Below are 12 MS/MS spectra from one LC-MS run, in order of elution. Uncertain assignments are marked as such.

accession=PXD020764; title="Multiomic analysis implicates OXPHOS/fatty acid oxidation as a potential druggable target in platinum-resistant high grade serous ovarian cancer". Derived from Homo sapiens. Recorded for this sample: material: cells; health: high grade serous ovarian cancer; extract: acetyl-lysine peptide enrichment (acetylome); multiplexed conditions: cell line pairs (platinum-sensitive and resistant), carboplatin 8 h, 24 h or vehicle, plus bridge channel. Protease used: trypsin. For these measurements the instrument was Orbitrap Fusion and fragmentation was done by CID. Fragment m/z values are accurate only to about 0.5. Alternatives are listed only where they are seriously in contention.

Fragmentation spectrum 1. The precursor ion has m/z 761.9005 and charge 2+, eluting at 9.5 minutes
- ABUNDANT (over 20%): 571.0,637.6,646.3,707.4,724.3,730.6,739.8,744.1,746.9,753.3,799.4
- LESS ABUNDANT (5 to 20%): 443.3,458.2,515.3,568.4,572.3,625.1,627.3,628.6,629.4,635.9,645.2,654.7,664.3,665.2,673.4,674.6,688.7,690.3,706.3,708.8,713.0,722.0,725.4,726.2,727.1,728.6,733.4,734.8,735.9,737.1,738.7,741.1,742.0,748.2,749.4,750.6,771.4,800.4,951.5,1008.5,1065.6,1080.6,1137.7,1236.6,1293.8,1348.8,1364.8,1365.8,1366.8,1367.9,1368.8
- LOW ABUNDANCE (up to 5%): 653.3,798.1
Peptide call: (tmt)-GGNGGGK(ac)PPSGPNR
P(correct): 0.99
Modifications: a TMT 6/10/11-plex tag on the N-terminus and acetylation on K7; Bonds covered: 8 of 13; Taxon: Homo sapiens; Order not fixed by the main ion series: G2-N3, P9-S10, G11-R14
Assignments: 799.4 -> b7 | 724.3 -> y7 | 753.3 -> parent-H2O++ | 771.4 -> a7 | 629.4 -> b6 | 572.3 -> b5 | 458.2 -> b3 | 1065.6 -> y11 | 627.3 -> y6 | 706.3 -> y7-H2O | 515.3 -> b4 | 1080.6 -> b10 | 1008.5 -> y10 | 800.4 -> b7 isotope | 725.4 -> y7 isotope | 951.5 -> y9 | 1236.6 -> y13 | 443.3 -> y4

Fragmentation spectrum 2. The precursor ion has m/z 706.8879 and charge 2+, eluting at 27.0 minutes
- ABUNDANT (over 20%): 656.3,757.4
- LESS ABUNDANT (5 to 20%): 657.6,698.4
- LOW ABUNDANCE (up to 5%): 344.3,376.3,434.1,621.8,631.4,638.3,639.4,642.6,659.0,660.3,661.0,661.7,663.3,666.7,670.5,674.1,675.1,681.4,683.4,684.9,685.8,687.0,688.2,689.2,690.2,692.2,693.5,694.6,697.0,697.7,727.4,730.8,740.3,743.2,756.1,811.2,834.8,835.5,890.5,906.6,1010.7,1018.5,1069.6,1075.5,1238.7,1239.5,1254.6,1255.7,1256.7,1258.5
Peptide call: (tmt)-NQK(ac)DPGVLDR
P(correct): 0.95
Modifications: a TMT 6/10/11-plex tag on the N-terminus and acetylation on K3; Bonds covered: 4 of 9; Taxon: Homo sapiens; Order not fixed by the main ion series: Q2-K3, P5-D9
Assignments: 757.4 -> b4 | 656.3 -> y6 | 1238.7 -> b9 | 642.6 -> b3 | 1069.6 -> y9 | 344.3 -> b1 | 1239.5 -> b9 isotope

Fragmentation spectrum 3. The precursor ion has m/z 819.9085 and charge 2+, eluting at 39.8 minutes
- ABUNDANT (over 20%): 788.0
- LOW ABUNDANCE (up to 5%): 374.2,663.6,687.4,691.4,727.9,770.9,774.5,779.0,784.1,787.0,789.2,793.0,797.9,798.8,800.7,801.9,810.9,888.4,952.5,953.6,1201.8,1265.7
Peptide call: (tmt)-SGK(ac)FM(ox)NPTDQAR
P(correct): 0.90
Modifications: a TMT 6/10/11-plex tag on the N-terminus, acetylation on K3 and oxidation on M5; Bonds covered: 1 of 11; Taxon: Homo sapiens; Order not fixed by the main ion series: S1-N6, P7-R12
Assignments: 810.9 -> parent-H2O++ | 952.5 -> b6

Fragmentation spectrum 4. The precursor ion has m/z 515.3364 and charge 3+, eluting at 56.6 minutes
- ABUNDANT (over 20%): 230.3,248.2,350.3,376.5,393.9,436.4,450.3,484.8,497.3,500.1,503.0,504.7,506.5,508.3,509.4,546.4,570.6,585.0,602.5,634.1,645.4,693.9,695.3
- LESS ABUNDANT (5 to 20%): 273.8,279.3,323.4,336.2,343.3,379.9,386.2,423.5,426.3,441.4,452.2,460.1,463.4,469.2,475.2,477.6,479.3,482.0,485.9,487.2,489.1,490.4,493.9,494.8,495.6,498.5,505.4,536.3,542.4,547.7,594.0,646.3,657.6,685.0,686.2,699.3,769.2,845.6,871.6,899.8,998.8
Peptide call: (tmt)-RAIESLVK(ac)K(tmt)
P(correct): 0.99
Modifications: a TMT 6/10/11-plex tag on the N-terminus, acetylation on K8 and a TMT 6/10/11-plex tag on K9; Bonds covered: 7 of 8; Taxon: Homo sapiens; Order not fixed by the main ion series: A2-I3
Assignments: 500.1 -> b7++ | 546.4 -> y2 | 376.5 -> y1 | 450.3 -> b6++ | 585.0 -> b8++ | 350.3 -> b4++ | 645.4 -> y3 | 393.9 -> b5++ | 570.6 -> b3 | 899.8 -> b6 | 323.4 -> y3++ | 273.8 -> y2++ | 423.5 -> y5++ | 379.9 -> y4++ | 441.4 -> b6-H2O++ | 542.4 -> a3 | 845.6 -> y5 | 646.3 -> y3 isotope | 998.8 -> b7 | 386.2 -> b1

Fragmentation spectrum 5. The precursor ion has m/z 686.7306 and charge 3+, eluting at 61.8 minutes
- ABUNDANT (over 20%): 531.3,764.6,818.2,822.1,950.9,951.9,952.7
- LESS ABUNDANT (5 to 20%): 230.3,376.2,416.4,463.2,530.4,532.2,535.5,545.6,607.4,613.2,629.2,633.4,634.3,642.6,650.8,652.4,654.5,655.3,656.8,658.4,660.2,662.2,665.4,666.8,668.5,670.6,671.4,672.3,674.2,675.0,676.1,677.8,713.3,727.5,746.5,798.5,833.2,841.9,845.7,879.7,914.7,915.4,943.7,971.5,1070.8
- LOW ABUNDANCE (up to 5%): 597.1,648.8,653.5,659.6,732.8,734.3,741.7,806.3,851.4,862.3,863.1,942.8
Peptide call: (tmt)-ADDGRPFPQVIK(ac)SK(tmt)
P(correct): 0.99
Modifications: a TMT 6/10/11-plex tag on the N-terminus, acetylation on K12 and a TMT 6/10/11-plex tag on K14; Bonds covered: 8 of 13; Taxon: Homo sapiens; Order not fixed by the main ion series: A1-D2, G4-F7, P8-Q9
Assignments: 764.6 -> y11++ | 531.3 -> b3 | 822.1 -> y12++ | 607.4 -> b9++ | 656.8 -> b10++ | 463.2 -> y2 | 798.5 -> b12++ | 633.4 -> y3 | 746.5 -> y4 | 416.4 -> b2 | 376.2 -> y1 | 532.2 -> b3 isotope | 713.3 -> b11++ | 841.9 -> b13++ | 1070.8 -> y7

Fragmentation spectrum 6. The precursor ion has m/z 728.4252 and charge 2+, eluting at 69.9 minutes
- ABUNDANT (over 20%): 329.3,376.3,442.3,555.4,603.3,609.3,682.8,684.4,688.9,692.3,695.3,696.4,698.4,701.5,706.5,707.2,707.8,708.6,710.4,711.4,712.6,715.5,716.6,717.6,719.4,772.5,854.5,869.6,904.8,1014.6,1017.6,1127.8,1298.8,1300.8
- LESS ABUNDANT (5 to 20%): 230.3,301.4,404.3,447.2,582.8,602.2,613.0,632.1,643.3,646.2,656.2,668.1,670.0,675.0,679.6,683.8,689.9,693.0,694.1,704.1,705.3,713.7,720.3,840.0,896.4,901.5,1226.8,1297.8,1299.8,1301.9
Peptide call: (tmt)-VIIEK(ac)YYTR
P(correct): 0.99
Modifications: a TMT 6/10/11-plex tag on the N-terminus and acetylation on K5; Bonds covered: 6 of 8; Taxon: Homo sapiens; Order not fixed by the main ion series: Y7-R9
Assignments: 1127.8 -> y8 | 1014.6 -> y7 | 684.4 -> b4 | 772.5 -> y5 | 854.5 -> b5 | 719.4 -> parent-H2O++ | 329.3 -> b1 | 442.3 -> b2 | 555.4 -> b3 | 1017.6 -> b6 | 901.5 -> y6 | 602.2 -> y4

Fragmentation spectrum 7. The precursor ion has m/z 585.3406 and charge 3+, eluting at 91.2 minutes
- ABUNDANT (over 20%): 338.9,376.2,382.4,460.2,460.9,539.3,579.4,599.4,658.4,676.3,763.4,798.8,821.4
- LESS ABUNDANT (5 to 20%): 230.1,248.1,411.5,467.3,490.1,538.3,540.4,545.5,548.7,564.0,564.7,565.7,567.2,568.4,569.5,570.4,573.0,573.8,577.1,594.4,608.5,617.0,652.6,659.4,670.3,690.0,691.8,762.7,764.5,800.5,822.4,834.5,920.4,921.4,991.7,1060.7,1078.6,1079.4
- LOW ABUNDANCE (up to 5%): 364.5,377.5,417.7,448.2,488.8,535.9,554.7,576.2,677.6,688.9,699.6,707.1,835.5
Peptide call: (tmt)-LMALYVASHYK(tmt)
P(correct): 0.99
Modifications: a TMT 6/10/11-plex tag on the N-terminus and a TMT 6/10/11-plex tag on K11; Bonds covered: 7 of 10; Taxon: Homo sapiens; Order not fixed by the main ion series: L1-L4
Assignments: 539.3 -> y2 | 821.4 -> b5 | 376.2 -> y1 | 676.3 -> y3 | 579.4 -> parent-H2O+++ | 338.9 -> y3++ | 460.9 -> b6++ | 658.4 -> b4 | 763.4 -> y4 | 599.4 -> b9-H2O++ | 382.4 -> y4++ | 991.7 -> b7 | 690.0 -> b10++ | 1078.6 -> b8 | 920.4 -> b6 | 834.5 -> y5 | 411.5 -> b5++ | 822.4 -> b5 isotope | 540.4 -> y2 isotope | 467.3 -> y6++ | 608.5 -> b9++ | 921.4 -> b6 isotope | 548.7 -> y7++ | 764.5 -> y4 isotope | 417.7 -> y5++ | 835.5 -> y5 isotope

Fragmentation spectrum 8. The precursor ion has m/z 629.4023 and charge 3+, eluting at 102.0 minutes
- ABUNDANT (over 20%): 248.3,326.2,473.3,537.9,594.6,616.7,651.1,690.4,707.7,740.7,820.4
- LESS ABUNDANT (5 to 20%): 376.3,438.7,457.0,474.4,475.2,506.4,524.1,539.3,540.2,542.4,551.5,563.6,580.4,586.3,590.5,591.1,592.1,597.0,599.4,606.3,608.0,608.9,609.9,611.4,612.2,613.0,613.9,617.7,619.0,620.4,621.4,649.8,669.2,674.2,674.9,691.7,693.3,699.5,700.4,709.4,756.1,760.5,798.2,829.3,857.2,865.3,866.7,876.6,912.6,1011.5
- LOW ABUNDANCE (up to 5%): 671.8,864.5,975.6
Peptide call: (tmt)-ILPRSDYIIIPK(tmt)
P(correct): 0.99
Modifications: a TMT 6/10/11-plex tag on the N-terminus and a TMT 6/10/11-plex tag on K12; Bonds covered: 7 of 11; Taxon: Homo sapiens; Order not fixed by the main ion series: I1-R4, S5-D6
Assignments: 707.7 -> b10++ | 651.1 -> b9++ | 473.3 -> y2 | 594.6 -> b8++ | 537.9 -> b7++ | 474.4 -> y2 isotope | 699.5 -> y4 | 586.3 -> y3 | 376.3 -> y1 | 756.1 -> b11++ | 700.4 -> y4 isotope | 709.4 -> b4 | 975.6 -> y6

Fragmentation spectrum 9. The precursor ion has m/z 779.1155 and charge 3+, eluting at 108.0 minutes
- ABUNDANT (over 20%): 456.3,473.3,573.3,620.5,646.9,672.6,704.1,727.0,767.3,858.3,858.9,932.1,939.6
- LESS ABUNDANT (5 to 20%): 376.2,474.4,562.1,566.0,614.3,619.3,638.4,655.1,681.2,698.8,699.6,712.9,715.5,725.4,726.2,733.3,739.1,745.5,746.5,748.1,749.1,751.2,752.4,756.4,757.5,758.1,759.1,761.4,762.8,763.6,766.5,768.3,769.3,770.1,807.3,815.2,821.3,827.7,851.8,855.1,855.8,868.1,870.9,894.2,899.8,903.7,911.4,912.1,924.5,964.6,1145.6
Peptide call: (tmt)-IIPSEK(ac)PSSTLQYFPK(tmt)
P(correct): 0.99
Modifications: a TMT 6/10/11-plex tag on the N-terminus, acetylation on K6 and a TMT 6/10/11-plex tag on K16; Bonds covered: 5 of 15; Taxon: Homo sapiens; Order not fixed by the main ion series: I1-K6, P7-L11, Q12-Y13
Assignments: 473.3 -> y2 | 858.9 -> b13++ | 932.1 -> b14++ | 620.5 -> y3 | 704.1 -> b11-H2O++ | 939.6 -> b6 | 712.9 -> b11++ | 376.2 -> y1 | 698.8 -> y10++ | 911.4 -> y5 | 474.4 -> y2 isotope

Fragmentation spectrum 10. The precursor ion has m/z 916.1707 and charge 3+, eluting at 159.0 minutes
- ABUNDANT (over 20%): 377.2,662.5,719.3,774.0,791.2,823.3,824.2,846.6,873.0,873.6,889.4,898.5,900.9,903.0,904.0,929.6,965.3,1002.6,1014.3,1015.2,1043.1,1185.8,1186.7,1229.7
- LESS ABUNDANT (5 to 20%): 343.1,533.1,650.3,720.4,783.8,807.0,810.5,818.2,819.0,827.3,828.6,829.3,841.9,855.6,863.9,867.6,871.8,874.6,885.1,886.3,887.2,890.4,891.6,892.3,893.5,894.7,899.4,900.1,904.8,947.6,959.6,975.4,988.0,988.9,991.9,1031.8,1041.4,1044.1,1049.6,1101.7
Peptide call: (tmt)-LPPLPVTPGMEGAGVVIAVGEGVSDR
P(correct): 0.90
Modifications: a TMT 6/10/11-plex tag on the N-terminus; Bonds covered: 10 of 25; Taxon: Homo sapiens; Order not fixed by the main ion series: L1-V6, P8-G9, M10-G14, E21-V23, S24-R26
Assignments: 965.3 -> b18++ | 823.3 -> y17++ or b15++ | 719.3 -> y7 | 1014.3 -> b19++ | 774.0 -> b14++ | 662.5 -> y6 | 873.0 -> b16++ | 900.9 -> y19++ | 889.4 -> y9 | 929.6 -> b7-H2O or b17++ | 1185.8 -> b23++ | 846.6 -> b6 | 1043.1 -> b20++ | 1002.6 -> y10 | 377.2 -> y3 | 947.6 -> b7 | 1101.7 -> b9 | 828.6 -> b6-H2O | 720.4 -> y7 isotope | 890.4 -> y9 isotope

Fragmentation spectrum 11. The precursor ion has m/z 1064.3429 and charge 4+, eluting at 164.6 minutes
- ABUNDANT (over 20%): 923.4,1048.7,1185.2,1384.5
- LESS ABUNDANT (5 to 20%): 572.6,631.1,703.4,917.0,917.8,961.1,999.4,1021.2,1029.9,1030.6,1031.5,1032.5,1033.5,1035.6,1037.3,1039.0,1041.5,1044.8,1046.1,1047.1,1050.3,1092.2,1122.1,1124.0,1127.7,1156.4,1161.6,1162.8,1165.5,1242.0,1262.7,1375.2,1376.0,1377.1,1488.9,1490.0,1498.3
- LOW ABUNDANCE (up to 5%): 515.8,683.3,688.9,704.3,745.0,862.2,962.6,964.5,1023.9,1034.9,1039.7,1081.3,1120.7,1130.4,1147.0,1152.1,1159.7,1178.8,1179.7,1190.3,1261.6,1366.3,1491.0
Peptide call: (tmt)-VGSPLDYSLVDLPSTNGQSPGK(tmt)AIENLIGK(ac)PTEK(tmt)
P(correct): 0.90
Modifications: a TMT 6/10/11-plex tag on the N-terminus, a TMT 6/10/11-plex tag on K22, acetylation on K30 and a TMT 6/10/11-plex tag on K34; Bonds covered: 6 of 33; Taxon: Homo sapiens; Order not fixed by the main ion series: V1-S8, D11-L12, P13-Q18, S19-K30, P31-K34
Assignments: 1048.7 -> b8 | 1488.9 -> b12 | 631.1 -> b10++ | 1037.3 -> b18++ | 703.4 -> y4 | 1030.6 -> b8-H2O | 1498.3 -> y24++ | 1161.6 -> b9 | 704.3 -> y4 isotope

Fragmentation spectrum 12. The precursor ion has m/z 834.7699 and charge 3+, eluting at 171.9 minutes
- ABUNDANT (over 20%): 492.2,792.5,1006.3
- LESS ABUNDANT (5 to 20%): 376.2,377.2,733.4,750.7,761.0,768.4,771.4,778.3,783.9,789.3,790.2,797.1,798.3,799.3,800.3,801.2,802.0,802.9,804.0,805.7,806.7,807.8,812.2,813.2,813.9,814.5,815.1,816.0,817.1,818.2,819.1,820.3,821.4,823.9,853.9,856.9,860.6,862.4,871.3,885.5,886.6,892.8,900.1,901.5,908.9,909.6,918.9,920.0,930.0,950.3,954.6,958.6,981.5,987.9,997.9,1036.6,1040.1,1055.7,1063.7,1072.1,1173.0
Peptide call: (tmt)-FDLRPFLYNTSWPWQFR
P(correct): 0.80
Assignments: 1006.3 -> y7 | 492.2 -> b2 | 792.5 -> b11++ | 1063.7 -> y16++ | 733.4 -> y5 | 871.3 -> y13++ | 885.5 -> b12++